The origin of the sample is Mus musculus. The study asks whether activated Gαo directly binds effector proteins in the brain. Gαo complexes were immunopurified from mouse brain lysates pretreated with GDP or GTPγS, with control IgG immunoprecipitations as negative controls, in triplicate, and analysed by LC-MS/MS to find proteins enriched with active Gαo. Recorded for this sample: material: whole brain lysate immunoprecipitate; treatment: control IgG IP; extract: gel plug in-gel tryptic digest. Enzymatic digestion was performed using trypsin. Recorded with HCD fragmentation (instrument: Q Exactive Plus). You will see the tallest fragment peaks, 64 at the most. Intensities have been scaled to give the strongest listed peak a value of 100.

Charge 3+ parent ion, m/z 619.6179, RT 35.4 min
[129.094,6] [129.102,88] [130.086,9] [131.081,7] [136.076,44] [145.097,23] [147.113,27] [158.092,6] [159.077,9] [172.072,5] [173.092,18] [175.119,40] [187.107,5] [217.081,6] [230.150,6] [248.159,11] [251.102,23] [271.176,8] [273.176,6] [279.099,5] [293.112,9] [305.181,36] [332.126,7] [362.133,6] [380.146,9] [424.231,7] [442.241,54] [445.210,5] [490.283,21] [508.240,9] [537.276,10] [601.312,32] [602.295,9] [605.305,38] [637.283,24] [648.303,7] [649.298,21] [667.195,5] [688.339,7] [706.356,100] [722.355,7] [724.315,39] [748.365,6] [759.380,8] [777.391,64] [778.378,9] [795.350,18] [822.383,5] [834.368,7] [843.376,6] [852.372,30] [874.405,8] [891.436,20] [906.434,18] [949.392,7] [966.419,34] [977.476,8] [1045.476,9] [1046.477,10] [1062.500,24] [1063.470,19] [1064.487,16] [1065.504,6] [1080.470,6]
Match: KTDYESAGNNATYHGTK
P(correct): 99%
Modified residues: none
Monoisotopic mass: 1855.8337 Da
Share of listed intensity explained: 73%
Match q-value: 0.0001
From protein: Catenin delta-2 (Ctnnd2, O35927)
Order not fixed by the main ion series: K1-T2
Interpreted peaks:
[129.094,6] [unknown] [129.102,88] [y(1)-H2O] [130.086,9] [y(1)-NH3] [131.081,7] [int(SA-CO)] [136.076,44] [imm Y] [145.097,23] [unknown] [147.113,27] [y(1)] [158.092,6] [unknown] [159.077,9] [int(SA)] [172.072,5] [int(GN)] [173.092,18] [b(3)++] [175.119,40] [unknown] [187.107,5] [unknown] [217.081,6] [int(TD)] [230.150,6] [b(2)] [248.159,11] [y(2)] [251.102,23] [int(DY-CO)] [271.176,8] [unknown] [273.176,6] [unknown] [279.099,5] [int(DY)] [293.112,9] [int(YE)] [305.181,36] [y(3)] [332.126,7] [unknown] [362.133,6] [int(TDY-H2O)] [380.146,9] [int(TDY)] [424.231,7] [y(4)-H2O] [442.241,54] [y(4)] [445.210,5] [unknown] [490.283,21] [unknown] [508.240,9] [b(4)] [537.276,10] [unknown] [601.312,32] [unknown] [602.295,9] [unknown] [605.305,38] [y(5)] [637.283,24] [b(5)] [648.303,7] [unknown] [649.298,21] [unknown] [667.195,5] [unknown] [688.339,7] [y(6)-H2O] [706.356,100] [y(6)] [722.355,7] [unknown] [724.315,39] [b(6)] [748.365,6] [unknown] [759.380,8] [y(7)-H2O] [777.391,64] [y(7)] [778.378,9] [unknown] [795.350,18] [b(7)] [822.383,5] [unknown] [834.368,7] [b(8)-H2O] [843.376,6] [unknown] [852.372,30] [b(8)] [874.405,8] [y(8)-NH3] [891.436,20] [y(8)] [906.434,18] [unknown] [949.392,7] [b(9)-NH3] [966.419,34] [b(9)] [977.476,8] [unknown] [1045.476,9] [y(10)-NH3] [1046.477,10] [y(10)-NH3 iso1] [1062.500,24] [y(10)] [1063.470,19] [unknown] [1064.487,16] [unknown] [1065.504,6] [unknown] [1080.470,6] [b(10)]